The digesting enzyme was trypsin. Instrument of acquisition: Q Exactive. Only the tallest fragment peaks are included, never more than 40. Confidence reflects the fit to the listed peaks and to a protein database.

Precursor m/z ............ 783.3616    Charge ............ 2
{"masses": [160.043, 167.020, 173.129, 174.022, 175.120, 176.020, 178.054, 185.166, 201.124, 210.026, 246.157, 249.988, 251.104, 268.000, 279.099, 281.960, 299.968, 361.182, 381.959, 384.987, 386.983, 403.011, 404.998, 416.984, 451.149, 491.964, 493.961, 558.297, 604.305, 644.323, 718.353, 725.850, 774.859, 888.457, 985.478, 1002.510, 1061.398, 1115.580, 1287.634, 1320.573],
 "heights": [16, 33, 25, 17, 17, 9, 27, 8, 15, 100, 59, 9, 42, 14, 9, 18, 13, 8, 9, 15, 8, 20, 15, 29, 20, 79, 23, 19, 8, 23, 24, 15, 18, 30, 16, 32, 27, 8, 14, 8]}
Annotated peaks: 175.120 is y1 +R | 246.157 is y2 +A | 361.182 is y3 +D | 604.305 is y5 +KD | 718.353 is y6 +N | 888.457 is y8 +GL | 1002.510 is y9 +N | 1115.580 is y10 +L | 558.297 is y10²⁺ | 1287.634 is y12 +GD | 644.323 is y12²⁺ | 725.850 is y13²⁺ +Y | 279.099 is b2 +DY | 451.149 is b4 +GD | 1320.573 is b12 | 985.478 is y9-NH3 | 251.104 is a2 | 774.859 is precursor-NH3²⁺
ID: DYGDLNGLNKDDAR, 0.99
Monoisotopic mass: 1564.7118 Da
Share of listed intensity explained: 41%